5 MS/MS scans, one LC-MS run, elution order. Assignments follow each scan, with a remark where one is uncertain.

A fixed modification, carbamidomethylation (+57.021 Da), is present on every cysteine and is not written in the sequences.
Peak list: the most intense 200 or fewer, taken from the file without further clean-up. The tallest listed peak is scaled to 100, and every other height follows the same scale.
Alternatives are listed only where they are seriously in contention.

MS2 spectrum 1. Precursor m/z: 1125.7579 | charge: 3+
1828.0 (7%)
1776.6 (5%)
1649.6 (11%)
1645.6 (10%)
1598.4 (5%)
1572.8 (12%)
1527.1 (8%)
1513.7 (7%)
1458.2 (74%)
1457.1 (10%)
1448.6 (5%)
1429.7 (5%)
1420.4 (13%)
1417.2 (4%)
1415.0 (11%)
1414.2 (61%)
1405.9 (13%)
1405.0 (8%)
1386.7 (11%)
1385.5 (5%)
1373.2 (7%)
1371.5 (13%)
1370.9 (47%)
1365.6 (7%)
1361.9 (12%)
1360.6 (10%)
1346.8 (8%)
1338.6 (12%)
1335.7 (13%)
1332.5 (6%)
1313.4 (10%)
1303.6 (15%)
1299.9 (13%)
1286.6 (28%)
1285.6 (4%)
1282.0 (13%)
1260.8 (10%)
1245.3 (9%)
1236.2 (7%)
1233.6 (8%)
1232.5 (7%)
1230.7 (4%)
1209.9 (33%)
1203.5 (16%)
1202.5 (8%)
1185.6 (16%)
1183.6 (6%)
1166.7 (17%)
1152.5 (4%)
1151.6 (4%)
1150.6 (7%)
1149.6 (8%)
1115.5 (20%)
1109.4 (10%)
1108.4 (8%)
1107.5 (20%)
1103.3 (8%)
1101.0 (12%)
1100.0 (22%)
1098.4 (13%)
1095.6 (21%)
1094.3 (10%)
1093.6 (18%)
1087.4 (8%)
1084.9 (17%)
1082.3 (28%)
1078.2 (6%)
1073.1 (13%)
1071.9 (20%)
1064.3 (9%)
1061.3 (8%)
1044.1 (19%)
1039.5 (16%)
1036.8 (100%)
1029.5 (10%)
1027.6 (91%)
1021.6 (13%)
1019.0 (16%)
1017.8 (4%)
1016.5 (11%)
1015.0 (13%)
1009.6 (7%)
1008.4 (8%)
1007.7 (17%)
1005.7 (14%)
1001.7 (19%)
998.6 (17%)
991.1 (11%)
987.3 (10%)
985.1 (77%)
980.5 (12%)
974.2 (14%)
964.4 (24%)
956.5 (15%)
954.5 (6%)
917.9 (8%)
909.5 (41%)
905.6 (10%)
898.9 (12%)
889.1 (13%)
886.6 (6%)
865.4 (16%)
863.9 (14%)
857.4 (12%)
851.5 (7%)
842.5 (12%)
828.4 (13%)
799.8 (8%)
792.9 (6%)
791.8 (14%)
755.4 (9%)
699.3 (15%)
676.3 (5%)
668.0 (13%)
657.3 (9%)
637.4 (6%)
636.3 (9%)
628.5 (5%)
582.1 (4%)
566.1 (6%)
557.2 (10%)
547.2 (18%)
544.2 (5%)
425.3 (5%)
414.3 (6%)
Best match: TGSSQSSCCGQYGSGGSQSCSNGQHEYGSCGR at M+1 [0.45]; or TGSSQSSCCGQYGSGGSQSCSN[Deamidated]GQHEYGSCGR [0.10]; or TGSSQSSCCGQ[Deamidated]YGSGGSQSCSNGQHEYGSCGR [0.10]; or TGSSQSSCCGQYGSGGSQ[Deamidated]SCSNGQHEYGSCGR [0.10]
Fragment ions, assuming the first: y12++ = 676.3, y6 = 699.3, y14++ = 799.8, y7 = 828.4, y15++ = 863.9, b18++ = 889.1, y18++ = 964.4, y19++ = 1008.4, y28+++ = 1015.0, y20-H2O++ = 1027.6, y20++ = 1036.8, y9 = 1093.6, b12-H2O = 1285.6, b12 = 1303.6, a13 = 1332.5, b26++ = 1338.6, b13 = 1360.6, y25++ = 1370.9, y26++ = 1414.2, b27++ = 1420.4, b18 = 1776.6

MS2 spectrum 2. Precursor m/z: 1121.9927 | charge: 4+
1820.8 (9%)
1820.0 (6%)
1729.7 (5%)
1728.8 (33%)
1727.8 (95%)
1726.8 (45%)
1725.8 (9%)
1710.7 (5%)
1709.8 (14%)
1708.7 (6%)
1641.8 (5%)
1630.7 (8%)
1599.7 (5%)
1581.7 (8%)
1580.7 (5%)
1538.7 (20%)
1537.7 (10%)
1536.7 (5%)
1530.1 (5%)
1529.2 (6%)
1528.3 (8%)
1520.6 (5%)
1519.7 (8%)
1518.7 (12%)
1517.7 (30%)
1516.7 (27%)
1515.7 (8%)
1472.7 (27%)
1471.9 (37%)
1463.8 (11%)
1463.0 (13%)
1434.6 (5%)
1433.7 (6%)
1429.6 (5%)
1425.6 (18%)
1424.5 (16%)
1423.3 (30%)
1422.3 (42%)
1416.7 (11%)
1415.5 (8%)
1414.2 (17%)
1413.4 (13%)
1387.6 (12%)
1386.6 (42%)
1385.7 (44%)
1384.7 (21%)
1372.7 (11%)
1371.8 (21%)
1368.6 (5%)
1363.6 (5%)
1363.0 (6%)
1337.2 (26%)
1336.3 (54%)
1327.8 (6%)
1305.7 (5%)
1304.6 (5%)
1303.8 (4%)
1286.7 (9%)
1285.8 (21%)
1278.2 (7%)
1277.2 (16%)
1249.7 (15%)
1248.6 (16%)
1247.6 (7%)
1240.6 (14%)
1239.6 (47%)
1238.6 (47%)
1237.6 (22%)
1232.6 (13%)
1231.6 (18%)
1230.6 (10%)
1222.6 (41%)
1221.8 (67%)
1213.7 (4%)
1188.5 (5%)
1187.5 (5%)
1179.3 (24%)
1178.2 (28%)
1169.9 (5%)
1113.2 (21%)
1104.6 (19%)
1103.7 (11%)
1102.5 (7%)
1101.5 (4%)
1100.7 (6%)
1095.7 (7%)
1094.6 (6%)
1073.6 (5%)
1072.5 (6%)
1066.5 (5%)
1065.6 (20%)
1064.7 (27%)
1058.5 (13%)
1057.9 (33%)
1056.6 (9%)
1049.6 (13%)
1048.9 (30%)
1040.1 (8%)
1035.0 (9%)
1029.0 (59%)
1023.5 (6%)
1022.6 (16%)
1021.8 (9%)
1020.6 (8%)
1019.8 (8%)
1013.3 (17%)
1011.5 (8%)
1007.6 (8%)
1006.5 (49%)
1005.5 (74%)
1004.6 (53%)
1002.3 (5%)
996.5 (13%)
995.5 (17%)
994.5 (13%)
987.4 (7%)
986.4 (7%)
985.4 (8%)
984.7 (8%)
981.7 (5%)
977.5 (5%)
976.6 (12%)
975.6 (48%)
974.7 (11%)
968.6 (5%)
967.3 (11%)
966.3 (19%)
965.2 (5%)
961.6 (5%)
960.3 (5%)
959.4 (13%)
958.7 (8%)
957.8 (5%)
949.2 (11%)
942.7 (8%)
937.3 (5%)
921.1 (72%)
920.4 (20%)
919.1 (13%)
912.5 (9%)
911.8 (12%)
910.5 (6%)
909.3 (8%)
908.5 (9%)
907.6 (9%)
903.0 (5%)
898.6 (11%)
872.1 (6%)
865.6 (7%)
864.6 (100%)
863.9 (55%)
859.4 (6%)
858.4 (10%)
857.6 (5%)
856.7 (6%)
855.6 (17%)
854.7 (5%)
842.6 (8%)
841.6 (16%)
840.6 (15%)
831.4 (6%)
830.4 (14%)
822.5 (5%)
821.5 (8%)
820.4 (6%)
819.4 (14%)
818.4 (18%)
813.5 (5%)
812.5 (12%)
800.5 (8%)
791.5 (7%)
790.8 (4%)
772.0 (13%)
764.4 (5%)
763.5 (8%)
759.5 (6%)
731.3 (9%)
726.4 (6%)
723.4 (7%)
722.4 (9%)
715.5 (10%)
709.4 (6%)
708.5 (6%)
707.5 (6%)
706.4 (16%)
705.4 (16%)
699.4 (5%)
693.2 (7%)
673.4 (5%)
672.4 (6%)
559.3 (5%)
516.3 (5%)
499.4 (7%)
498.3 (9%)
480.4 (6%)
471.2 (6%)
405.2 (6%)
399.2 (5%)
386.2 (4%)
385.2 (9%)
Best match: KCDPTEVELDNQIVTATQSNICDEDSATETCYTYDRNK at M+1 [0.70]; or KCDPTEVELDNQIVTATQSNICDEDSATETCYTYDRN[Deamidated]K [0.10]
Fragment ions, assuming the first: b12++ = 715.5, b6 = 731.3, b13++ = 772.0, b14++ = 821.5, b7 = 830.4, b7 13C = 831.4, b16++ = 907.6, y7 or b8 = 959.4, b9 = 1072.5, b9 13C = 1073.6, y19++ = 1178.2, b10 = 1187.5, y20++ = 1221.8, y21++ = 1285.8, y22++ = 1336.3, y23++ = 1371.8, y24++ = 1422.3, b12 = 1429.6, y25++ = 1471.9, b27++ = 1517.7, y26++ = 1528.3, b14 = 1641.8, b15-NH3 = 1725.8

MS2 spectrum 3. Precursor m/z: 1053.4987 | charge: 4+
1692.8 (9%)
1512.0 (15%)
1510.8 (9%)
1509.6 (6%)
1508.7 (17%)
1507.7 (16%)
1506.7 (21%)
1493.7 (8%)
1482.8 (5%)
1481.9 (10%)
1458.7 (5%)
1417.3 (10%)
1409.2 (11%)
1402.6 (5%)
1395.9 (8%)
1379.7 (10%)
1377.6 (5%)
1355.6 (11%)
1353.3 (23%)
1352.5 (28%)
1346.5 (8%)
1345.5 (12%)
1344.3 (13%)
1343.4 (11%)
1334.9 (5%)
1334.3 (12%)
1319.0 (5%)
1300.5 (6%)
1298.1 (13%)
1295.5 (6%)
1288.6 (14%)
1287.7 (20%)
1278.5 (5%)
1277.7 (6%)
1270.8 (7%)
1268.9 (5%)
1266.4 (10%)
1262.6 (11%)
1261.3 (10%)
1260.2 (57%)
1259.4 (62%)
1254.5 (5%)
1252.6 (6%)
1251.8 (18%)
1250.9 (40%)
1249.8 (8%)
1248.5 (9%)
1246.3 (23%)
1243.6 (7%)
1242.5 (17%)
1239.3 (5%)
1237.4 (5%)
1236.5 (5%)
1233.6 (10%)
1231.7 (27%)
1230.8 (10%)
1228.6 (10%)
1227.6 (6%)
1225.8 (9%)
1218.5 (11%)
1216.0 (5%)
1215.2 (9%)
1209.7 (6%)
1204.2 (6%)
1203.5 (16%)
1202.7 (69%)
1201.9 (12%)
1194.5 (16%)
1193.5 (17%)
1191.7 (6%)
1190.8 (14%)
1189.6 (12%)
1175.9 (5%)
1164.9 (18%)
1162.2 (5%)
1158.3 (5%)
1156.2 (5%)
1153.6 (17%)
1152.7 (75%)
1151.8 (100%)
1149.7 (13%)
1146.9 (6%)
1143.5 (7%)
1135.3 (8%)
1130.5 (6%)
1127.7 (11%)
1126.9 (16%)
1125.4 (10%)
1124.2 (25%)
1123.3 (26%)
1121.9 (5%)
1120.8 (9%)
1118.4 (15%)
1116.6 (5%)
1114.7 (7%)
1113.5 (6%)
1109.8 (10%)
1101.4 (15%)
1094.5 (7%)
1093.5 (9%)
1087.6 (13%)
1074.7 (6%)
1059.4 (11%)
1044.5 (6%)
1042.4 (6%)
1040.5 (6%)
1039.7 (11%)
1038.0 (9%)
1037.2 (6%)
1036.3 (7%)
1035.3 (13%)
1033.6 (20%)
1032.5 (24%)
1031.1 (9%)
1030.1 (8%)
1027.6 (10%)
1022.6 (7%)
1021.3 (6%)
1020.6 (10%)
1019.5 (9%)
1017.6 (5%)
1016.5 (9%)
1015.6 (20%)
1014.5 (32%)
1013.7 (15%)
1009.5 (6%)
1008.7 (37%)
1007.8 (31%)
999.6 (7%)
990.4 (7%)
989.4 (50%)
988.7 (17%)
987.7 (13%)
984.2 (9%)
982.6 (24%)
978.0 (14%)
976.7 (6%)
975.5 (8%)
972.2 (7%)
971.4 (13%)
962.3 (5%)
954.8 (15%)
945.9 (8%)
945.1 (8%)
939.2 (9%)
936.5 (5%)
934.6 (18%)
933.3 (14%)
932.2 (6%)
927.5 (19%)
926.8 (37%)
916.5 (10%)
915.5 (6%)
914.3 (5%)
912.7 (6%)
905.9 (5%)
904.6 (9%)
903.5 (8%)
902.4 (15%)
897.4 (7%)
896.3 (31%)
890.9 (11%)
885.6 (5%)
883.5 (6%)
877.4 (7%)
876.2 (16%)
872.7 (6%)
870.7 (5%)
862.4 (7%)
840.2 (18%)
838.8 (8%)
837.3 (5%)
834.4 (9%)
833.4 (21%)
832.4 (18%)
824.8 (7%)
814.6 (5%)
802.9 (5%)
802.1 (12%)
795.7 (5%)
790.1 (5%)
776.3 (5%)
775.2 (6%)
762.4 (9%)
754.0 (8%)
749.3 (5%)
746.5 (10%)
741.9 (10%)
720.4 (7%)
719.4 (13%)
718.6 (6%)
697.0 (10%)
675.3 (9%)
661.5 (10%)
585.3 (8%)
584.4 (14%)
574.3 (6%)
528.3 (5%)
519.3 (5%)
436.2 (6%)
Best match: YFAHSILTVSEEEWNTGETYTCVVAHEALPN[Deamidated]RVTER at M+1 [0.35]; or YFAHSILTVSEEEWN[Deamidated]TGETYTCVVAHEALPN[Deamidated]RVTER [0.30]; or YFAHSILTVSEEEWN[Deamidated]TGETYTCVVAHEALPNRVTER at M+1 [0.20]
The 1 Da shift has two readings: isotope or deamidation.
Protein: Immunoglobulin heavy constant mu (IGHM, P01871)
Fragment ions, assuming the first: b4 = 519.3, b6 = 719.4, b6 13C = 720.4, b7 = 832.4, b8-H2O = 915.5, y17++ = 1008.7, b9-H2O = 1014.5, b9-H2O 13C = 1015.6, b9 = 1032.5, b9 13C = 1033.6, y18++ = 1059.4, y20++ = 1151.8, y21++ = 1202.7, b11 = 1248.5, y22++ = 1259.4, b12 = 1377.6, b24++ = 1409.2, y24++ = 1417.3, y25++ = 1481.9, b13 = 1506.7, b13 13C = 1507.7, b14 = 1692.8

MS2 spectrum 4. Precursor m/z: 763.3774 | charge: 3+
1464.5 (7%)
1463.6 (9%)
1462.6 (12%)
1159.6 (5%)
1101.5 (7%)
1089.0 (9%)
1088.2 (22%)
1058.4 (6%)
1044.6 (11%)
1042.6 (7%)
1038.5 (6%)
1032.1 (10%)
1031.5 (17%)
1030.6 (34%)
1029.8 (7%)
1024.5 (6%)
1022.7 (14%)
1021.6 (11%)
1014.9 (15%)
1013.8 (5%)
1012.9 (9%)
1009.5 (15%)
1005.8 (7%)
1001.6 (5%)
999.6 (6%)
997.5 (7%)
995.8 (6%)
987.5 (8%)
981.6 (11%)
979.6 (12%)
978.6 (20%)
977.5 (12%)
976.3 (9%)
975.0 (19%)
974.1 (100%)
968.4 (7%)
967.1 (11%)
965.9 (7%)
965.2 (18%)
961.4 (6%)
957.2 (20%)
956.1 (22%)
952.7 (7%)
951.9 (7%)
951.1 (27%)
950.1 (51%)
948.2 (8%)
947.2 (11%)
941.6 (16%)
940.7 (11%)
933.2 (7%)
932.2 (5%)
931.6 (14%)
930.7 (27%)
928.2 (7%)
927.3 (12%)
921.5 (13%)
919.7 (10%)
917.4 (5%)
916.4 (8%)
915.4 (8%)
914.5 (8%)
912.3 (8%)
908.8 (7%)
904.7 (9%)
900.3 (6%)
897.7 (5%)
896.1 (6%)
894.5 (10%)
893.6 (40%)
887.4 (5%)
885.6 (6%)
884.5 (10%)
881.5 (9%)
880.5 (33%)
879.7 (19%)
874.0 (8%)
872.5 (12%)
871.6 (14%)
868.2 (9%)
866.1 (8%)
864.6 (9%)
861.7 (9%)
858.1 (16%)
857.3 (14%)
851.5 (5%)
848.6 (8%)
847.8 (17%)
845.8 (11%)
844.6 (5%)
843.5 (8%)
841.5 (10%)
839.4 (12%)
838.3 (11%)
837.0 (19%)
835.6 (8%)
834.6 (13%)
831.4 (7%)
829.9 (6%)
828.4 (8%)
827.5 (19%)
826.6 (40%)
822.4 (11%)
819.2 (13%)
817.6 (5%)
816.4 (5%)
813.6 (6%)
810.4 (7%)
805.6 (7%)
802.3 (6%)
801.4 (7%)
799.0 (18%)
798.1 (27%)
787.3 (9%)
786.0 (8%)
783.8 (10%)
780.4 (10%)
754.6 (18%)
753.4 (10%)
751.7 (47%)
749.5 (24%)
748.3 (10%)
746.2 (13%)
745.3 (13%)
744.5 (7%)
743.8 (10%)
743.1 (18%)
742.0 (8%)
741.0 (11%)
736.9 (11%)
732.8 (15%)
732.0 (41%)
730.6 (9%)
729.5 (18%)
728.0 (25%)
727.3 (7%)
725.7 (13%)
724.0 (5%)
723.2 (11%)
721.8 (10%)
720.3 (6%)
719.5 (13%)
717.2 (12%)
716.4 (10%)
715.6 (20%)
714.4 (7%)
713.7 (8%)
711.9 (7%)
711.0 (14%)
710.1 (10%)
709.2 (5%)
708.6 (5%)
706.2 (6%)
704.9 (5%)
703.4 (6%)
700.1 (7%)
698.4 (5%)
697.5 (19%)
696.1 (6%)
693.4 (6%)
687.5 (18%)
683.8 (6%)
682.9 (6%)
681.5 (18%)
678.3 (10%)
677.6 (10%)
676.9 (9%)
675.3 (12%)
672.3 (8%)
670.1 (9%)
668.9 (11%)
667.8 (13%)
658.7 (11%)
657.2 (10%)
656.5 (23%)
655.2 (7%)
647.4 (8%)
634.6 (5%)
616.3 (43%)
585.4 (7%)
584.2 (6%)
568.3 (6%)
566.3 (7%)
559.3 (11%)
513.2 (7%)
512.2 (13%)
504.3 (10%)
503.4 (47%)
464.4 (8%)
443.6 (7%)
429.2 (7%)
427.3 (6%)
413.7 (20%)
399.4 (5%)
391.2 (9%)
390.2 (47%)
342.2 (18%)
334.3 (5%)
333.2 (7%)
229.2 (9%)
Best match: SVNKVGASDPSDSSDPQ[Deamidated]IAKER [0.45]; or SVNKVGASDPSDSSDPQIAKER at M+1 [0.25]
The 1 Da shift has two readings: isotope or deamidation.
Fragment ions, assuming the first: b4 = 429.2, y4 = 503.4, y4 13C = 504.3, b6 = 585.4, y5 = 616.3, b7 = 656.5, y6 = 745.3, b17++ = 837.0, b18++ = 893.6, y18++ = 930.7, y9 = 1044.6

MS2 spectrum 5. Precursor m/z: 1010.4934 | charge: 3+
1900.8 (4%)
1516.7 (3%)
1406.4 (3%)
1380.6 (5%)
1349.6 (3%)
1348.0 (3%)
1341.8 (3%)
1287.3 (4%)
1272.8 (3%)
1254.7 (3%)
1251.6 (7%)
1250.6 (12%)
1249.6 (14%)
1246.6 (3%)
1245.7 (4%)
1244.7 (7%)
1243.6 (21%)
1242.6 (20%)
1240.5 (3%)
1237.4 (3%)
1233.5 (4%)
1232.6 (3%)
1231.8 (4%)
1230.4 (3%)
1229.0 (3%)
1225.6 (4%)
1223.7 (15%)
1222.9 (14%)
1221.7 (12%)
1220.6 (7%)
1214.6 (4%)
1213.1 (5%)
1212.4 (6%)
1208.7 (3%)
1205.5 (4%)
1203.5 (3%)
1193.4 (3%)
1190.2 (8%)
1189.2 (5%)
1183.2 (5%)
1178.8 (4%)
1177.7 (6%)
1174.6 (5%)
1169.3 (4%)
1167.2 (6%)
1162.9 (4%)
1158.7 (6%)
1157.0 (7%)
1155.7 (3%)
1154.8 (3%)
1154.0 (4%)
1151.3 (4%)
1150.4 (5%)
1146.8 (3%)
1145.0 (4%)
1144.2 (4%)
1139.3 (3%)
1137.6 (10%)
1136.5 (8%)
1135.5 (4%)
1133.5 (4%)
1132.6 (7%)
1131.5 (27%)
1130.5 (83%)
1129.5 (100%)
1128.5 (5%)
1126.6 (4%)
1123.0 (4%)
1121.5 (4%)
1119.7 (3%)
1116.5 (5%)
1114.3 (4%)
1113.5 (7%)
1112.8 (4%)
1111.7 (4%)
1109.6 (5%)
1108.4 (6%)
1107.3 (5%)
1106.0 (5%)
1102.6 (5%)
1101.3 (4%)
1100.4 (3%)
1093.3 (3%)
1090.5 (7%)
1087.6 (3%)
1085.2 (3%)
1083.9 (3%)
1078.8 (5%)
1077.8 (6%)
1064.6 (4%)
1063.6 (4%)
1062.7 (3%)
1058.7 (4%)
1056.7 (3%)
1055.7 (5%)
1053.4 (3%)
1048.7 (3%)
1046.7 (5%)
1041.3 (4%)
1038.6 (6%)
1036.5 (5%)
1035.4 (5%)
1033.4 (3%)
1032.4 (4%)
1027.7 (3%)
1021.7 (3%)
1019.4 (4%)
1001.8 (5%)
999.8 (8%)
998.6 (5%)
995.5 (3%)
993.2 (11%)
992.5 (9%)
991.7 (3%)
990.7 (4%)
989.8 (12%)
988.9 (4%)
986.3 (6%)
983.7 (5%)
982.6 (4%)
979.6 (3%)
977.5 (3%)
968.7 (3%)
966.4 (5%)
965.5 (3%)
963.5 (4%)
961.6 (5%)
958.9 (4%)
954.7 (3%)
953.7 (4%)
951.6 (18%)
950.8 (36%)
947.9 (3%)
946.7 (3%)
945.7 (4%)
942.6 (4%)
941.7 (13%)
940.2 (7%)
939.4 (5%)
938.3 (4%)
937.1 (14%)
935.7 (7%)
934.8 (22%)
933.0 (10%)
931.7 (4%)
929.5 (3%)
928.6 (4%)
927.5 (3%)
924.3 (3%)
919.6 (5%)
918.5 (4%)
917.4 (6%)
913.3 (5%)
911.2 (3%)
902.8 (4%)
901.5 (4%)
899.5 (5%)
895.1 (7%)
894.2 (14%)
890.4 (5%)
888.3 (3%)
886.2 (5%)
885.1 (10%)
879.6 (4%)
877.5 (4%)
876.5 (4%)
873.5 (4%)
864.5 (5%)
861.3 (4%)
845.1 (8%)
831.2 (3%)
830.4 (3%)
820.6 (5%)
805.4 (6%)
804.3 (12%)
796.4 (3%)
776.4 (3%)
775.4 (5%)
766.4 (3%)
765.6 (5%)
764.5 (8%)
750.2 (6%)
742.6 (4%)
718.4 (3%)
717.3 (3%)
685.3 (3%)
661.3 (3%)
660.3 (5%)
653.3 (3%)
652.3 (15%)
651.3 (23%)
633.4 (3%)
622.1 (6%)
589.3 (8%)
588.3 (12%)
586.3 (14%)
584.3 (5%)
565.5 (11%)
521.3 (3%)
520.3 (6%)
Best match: KEVYMPSSIFQ[Deamidated]DDFVIPDISEPGTWK [0.60]; or KEVYMPSSIFQDDFVIPDISEPGTWK at M+1 [0.10]
The 1 Da shift has two readings: isotope or deamidation.
Fragment ions, assuming the first: b4 = 520.3, y10++ = 565.5, y5 = 588.3, b5 = 651.3, y6 = 717.3, y7 = 804.3, y7 13C = 805.4, y8 = 917.4, y8 13C = 918.5, b16++ = 950.8, b17++ = 999.8, y9 = 1032.4, y9 13C = 1033.4, b9 = 1035.4, y10 = 1129.5, y10 13C = 1130.5, y21++ = 1190.2, b21++ = 1221.7, y11 = 1242.6, y12 = 1341.8, b16 = 1900.8

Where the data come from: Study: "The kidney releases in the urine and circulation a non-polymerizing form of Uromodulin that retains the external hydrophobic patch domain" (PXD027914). The sample is from Homo sapiens. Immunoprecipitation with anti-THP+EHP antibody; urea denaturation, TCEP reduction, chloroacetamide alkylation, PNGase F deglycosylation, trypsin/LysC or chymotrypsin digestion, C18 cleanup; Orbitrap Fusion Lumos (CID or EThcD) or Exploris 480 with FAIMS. Sample details: method: Orbitrap Fusion Lumos, trypsin digest, CID. Enzyme used for proteolysis: trypsin. The spectra were recorded with CID fragmentation. Fragment masses are of low resolution, good to about 0.5 m/z.